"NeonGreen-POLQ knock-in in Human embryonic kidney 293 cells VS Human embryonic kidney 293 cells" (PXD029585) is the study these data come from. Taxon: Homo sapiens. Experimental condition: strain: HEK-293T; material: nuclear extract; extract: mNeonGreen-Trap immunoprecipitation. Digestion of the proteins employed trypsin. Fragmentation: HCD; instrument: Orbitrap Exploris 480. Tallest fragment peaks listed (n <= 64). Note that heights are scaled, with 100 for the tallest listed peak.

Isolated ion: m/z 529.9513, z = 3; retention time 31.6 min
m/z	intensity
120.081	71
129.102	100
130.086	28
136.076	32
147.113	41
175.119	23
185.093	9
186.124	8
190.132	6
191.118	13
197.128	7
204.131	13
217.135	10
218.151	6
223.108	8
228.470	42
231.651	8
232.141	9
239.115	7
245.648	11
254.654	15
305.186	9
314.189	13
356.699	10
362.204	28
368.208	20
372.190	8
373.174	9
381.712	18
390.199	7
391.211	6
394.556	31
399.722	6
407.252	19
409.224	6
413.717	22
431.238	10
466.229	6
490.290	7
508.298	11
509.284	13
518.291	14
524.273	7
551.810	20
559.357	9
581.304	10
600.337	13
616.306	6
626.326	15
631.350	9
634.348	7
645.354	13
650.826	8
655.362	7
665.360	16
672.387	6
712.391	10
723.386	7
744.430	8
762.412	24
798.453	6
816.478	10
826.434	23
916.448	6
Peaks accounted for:
y(1) +K	147.11
y(3) +QD	390.20
y(4) +K	518.29
y(5) +F	665.36
y(6) +P	762.41
y(6)²⁺	381.71
b(3) +RLH	407.25
b(3)²⁺	204.13
b(4) +T	508.30
b(4)²⁺	254.65
b(5) +F	655.36
b(6) +G	712.39
b(6)²⁺	356.70
b(7) +N	826.43
b(7)²⁺	413.72
y(1)-H2O	129.10
y(1)-NH3	130.09
y(3)-H2O	372.19
y(3)-NH3	373.17
y(8)-NH3	916.45
y(11)-H2O²⁺	650.83
b(4)-H2O	490.29
b(4)-H2O²⁺	245.65
prec-NH3³⁺	524.27
internal HT	239.12
internal PFKQD	616.31
immonium F	120.08
Peptide: RLHTFGNPFKQDK, 99%
Calculated monoisotopic mass: 1586.8318 Da
Mass error: +0.2 ppm
Intensity explained: 53%
Cleavages seen: 9 of 12
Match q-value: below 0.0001
Protein: Integrator complex subunit 6-like (INTS6L, Q5JSJ4)
Organism: Homo sapiens